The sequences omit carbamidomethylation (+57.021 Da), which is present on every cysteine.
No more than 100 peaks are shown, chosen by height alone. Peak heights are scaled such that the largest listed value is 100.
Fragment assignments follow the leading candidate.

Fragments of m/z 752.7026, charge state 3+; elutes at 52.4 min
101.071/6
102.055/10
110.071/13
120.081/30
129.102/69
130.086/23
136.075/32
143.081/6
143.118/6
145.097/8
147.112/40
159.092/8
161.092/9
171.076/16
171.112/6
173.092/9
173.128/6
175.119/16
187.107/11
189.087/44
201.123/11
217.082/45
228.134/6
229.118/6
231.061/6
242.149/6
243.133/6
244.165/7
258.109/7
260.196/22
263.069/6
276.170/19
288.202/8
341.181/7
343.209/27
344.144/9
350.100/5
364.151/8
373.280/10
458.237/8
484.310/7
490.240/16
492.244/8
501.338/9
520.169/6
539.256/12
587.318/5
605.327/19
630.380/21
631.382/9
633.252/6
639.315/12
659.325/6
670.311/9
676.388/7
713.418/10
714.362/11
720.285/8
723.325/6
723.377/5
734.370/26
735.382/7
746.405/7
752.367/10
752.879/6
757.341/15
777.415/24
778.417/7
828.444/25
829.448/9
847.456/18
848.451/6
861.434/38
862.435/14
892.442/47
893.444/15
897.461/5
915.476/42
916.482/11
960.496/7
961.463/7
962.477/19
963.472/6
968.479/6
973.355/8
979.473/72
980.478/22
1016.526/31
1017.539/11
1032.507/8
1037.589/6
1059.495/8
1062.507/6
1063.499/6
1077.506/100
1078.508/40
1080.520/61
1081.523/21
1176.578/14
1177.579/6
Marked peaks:
1077.506  b9
979.473  y8
129.102  y1-18
1080.520  y9
892.442  y7
217.082  b2
189.087  a2
915.476  y8-64
1078.508  b9+i
147.112  y1
1016.526  y9-64
120.081  F immonium
734.370  b6
828.444  y7-64
777.415  y6
130.086  y1-17
260.196  y2
980.478  y8+i
1081.523  y9+i
630.380  y5
962.477  b8
276.170  internal FK
605.327  b5
847.456  b7
490.240  y8(2+)
893.444  y7+i
1176.578  b10
639.315  b11(2+)
539.256  b9(2+)
916.482  y8-64+i
201.123  internal VT
373.280  y3
102.055  E immonium
713.418  y6-64
829.448  y7-64+i
501.338  y4
344.144  internal LDD
631.382  y5+i
364.151  b3
1059.495  b9-18
492.244  b4
258.109  internal EQ
778.417  y6+i
961.463  y8-18
484.310  y4-17
101.071  Q immonium
963.472  b8+i
520.169  internal N[+0.9840]M[+15.9949]EQ
173.128  internal VT-28
1063.499  y9-17
1177.579  b10+i
1062.507  y9-18
243.133  internal LE
231.061  internal DD
229.118  internal LD
263.069  internal N[+0.9840]M[+15.9949]
242.149  internal QI
587.318  b5-18
350.100  internal SN[+0.9840]M[+15.9949]
What it could be:
* SEFKLELDDVTSN[+0.9840]M[+15.9949]EQIIK [near certain]
Modifications: deamidation on N13 and oxidation on M14; Monoisotopic mass: 2255.0879 Da; Mass error: -0.9 ppm; Share of listed intensity explained: 74%; Cleavages seen: 17 of 18; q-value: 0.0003; Precursor neutral mass: 2255.086 Da

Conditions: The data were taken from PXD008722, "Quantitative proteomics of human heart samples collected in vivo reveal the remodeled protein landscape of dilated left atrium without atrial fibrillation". Material from Homo sapiens was analysed. Recorded for this sample: material: right atrium biopsy; clinical group: mitral valve regurgitation; fraction: 12. enzyme=trypsin. Spectra were acquired by HCD fragmentation; the instrument was Q Exactive.